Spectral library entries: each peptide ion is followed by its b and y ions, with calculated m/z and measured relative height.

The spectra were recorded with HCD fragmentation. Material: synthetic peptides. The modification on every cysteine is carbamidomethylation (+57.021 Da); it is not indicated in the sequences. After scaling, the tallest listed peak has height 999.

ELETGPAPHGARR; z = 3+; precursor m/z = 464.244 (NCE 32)
175.12|110 y1,
230.14|10 y4^2+,
243.13|90 b2,
298.67|30 y5^2+,
347.20|350 y6^2+,
382.72|110 y7^2+,
431.24|490 y8^2+,
459.28|40 y4,
459.75|879 y9^2+,
510.28|999 y10^2+,
574.80|689 y11^2+,
596.34|20 y5,
631.34|40 y12^2+,
693.39|50 y6

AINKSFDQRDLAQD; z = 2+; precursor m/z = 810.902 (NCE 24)
185.13|190 b2,
262.10|280 y2,
299.17|270 b3,
333.14|140 y3,
427.27|170 b4,
446.22|80 y4,
514.30|150 b5,
561.25|20 y5,
588.29|140 b10^2+,
644.84|260 b11^2+,
661.37|70 b6,
661.82|280 y11^2+,
680.35|410 b12^2+,
717.35|90 y6,
718.84|829 y12^2+,
744.38|999 b13^2+,
775.38|100 y13^2+,
776.39|699 b7,
845.41|799 y7,
904.45|20 b8,
960.44|150 y8,
1060.55|40 b9,
1107.51|230 y9,
1175.58|110 b10,
1194.54|629 y10,
1288.66|100 b11,
1322.63|90 y11,
1359.70|170 b12,
1436.68|80 y12

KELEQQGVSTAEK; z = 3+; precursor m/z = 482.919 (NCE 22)
147.11|30 y1,
250.64|10 b4^2+,
258.14|30 b2,
268.14|90 y5^2+,
276.16|20 y2,
314.67|190 b5^2+,
317.67|60 y6^2+,
346.18|30 y7^2+,
347.19|60 y3,
371.23|110 b3,
378.70|170 b6^2+,
407.21|240 b7^2+,
410.21|80 y8^2+,
448.24|140 y4,
456.74|70 b8^2+,
474.24|40 y9^2+,
500.27|250 b4,
535.27|999 y5,
538.76|20 y10^2+,
628.33|250 b5,
634.34|230 y6,
691.36|789 y7,
756.39|70 b6,
813.41|220 b7,
819.42|110 y8,
912.48|30 b8